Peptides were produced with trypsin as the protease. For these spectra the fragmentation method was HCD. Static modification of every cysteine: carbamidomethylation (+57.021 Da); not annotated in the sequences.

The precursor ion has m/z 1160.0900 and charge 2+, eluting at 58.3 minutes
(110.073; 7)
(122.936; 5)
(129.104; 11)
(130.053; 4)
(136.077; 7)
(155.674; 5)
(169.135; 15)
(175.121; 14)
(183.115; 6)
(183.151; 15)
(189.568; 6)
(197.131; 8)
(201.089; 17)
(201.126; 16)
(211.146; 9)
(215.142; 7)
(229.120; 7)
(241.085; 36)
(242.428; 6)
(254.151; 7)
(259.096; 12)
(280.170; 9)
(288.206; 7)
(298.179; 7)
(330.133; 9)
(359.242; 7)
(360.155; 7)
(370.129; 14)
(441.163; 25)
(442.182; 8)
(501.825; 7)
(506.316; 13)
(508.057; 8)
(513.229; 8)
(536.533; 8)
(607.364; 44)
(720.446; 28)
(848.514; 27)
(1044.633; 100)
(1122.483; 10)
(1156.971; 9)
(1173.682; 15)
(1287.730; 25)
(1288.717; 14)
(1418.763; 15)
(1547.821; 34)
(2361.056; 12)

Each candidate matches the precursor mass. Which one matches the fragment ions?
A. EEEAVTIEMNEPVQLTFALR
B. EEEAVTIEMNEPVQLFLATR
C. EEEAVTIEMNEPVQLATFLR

Best fit: A

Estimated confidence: very high
Labelled peaks: 1044.633 y9, 607.364 y5, 241.085 b2-18, 1547.821 y13, 720.446 y6, 848.514 y7, 1287.730 y11, 441.163 b4-18, 201.089 internal-EA, 201.126 internal-VT, 1418.763 y12, 169.135 internal-PV-28, 1173.682 y10, 175.121 y1, 370.129 b3-18, 506.316 y4, 259.096 b2, 330.133 internal-EEA, 197.131 internal-PV, 215.142 internal-TI, 359.242 y3, 288.206 y2, 183.115 internal-VT-18